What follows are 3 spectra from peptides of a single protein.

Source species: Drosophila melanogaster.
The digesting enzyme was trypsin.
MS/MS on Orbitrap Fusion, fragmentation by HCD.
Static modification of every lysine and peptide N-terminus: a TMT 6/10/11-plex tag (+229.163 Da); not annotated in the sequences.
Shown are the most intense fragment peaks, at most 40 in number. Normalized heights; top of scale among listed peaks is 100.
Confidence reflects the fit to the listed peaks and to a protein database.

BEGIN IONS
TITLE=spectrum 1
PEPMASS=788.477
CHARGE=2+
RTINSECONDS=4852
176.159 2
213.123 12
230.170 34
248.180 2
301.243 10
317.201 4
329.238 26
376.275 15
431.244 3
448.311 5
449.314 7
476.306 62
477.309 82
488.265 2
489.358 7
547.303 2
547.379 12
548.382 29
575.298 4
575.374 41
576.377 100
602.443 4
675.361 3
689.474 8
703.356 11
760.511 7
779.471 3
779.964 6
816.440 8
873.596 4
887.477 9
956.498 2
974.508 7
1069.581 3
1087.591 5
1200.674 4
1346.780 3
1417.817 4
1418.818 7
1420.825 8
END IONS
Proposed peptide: SNGSQLASLLK, 99%
Ion assignments: {"230.170": "tag ion", "317.201": "b(1)+", "376.275": "y(1)+", "431.244": "b(2)+", "488.265": "b(3)+", "489.358": "y(2)+", "547.303": "a(4)+", "575.298": "b(4)+", "602.443": "y(3)+", "675.361": "a(5)+", "689.474": "y(4)+", "703.356": "b(5)+", "760.511": "y(5)+", "779.471": "precursor-H2O++", "779.964": "precursor-NH3++", "816.440": "b(6)+", "873.596": "y(6)+", "887.477": "b(7)+", "956.498": "b(8)-H2O+", "974.508": "b(8)+", "1069.581": "b(9)-H2O+", "1087.591": "b(9)+", "1200.674": "b(10)+"}

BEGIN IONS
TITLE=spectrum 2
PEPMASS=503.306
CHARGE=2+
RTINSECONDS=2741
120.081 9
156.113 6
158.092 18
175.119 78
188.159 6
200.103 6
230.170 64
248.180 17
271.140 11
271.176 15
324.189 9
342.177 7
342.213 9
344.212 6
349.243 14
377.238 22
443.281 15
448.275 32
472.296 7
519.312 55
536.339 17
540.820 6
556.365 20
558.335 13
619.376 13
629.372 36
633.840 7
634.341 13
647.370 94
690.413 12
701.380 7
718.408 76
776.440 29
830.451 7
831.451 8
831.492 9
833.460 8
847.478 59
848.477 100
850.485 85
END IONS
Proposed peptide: FAAQALR, 99%
Ion assignments: {"120.081": "imm(F)", "158.092": "y(1)-NH3+", "175.119": "y(1)+", "200.103": "int. AQ", "230.170": "tag ion", "271.140": "int. AAQ", "271.176": "y(2)-NH3+", "342.177": "int. AAQA", "342.213": "y(3)-NH3+", "349.243": "a(1)+", "377.238": "b(1)+", "448.275": "b(2)+", "519.312": "b(3)+", "558.335": "y(5)+", "619.376": "a(4)+", "629.372": "y(6)+", "647.370": "b(4)+", "690.413": "a(5)+", "701.380": "b(5)-NH3+", "718.408": "b(5)+", "831.492": "b(6)+"}

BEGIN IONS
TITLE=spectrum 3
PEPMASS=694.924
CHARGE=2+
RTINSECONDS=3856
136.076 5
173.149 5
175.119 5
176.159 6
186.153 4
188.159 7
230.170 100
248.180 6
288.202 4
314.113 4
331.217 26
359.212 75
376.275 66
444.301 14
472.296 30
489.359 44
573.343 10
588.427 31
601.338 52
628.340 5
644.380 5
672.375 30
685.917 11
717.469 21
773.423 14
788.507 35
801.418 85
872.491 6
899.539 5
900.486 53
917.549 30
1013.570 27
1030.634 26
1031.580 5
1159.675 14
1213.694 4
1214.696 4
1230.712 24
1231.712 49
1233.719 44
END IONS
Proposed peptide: EIEAEVLK, 99%
Ion assignments: {"230.170": "tag ion", "331.217": "a(1)+", "359.212": "b(1)+", "376.275": "y(1)+", "444.301": "a(2)+", "472.296": "b(2)+", "489.359": "y(2)+", "573.343": "a(3)+", "588.427": "y(3)+", "601.338": "b(3)+", "644.380": "a(4)+", "672.375": "b(4)+", "685.917": "precursor-H2O++", "717.469": "y(4)+", "773.423": "a(5)+", "788.507": "y(5)+", "801.418": "b(5)+", "872.491": "a(6)+", "899.539": "y(6)-H2O+", "900.486": "b(6)+", "917.549": "y(6)+", "1013.570": "b(7)+", "1030.634": "y(7)+"}

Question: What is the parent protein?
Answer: NAD(+) hydrolase sarm1 (Sarm, Q6IDD9).

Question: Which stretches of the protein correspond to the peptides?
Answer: EIEAEVLK (564-571), FAAQALR (667-673), SNGSQLASLLK (848-858).

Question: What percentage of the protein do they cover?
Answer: Covered residues: 26/1360 (2%).